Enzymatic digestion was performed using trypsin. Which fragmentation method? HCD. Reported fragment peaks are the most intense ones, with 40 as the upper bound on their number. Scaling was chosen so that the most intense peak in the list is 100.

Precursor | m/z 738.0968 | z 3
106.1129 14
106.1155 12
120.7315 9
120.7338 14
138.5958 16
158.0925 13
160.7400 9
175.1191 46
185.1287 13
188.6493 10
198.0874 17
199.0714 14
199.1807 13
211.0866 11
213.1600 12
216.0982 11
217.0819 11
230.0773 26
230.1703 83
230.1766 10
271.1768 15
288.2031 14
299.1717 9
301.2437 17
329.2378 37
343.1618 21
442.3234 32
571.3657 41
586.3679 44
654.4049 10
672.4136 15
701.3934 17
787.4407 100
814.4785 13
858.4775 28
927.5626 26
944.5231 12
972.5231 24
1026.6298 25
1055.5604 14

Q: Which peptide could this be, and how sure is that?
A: [+229.1629]-VLETDANTLVLLDNLAIR, probability 0.99

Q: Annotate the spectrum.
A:
175.12,y1
288.20,y2
586.37,y5
701.39,y6
814.48,y7
927.56,y8
1026.63,y9
329.24,b1
442.32,b2
571.37,b3
672.41,b4
787.44,b5
858.48,b6
972.52,b7
158.09,y1-NH3
271.18,y2-NH3
654.40,b4-H2O
1055.56,b8-H2O
301.24,a1
944.52,a7
185.13,internal-LA
198.09,internal-NT-H2O
199.07,internal-TD-H2O
213.16,internal-LV
216.10,internal-NT
217.08,internal-TD
230.08,internal-DN
299.17,internal-NLA
343.16,internal-LDN
230.17,whole tag

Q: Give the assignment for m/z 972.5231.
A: The peak at m/z 972.5231 comes from b7, that is, the first 7 residues (VLETDAN), charge 1+.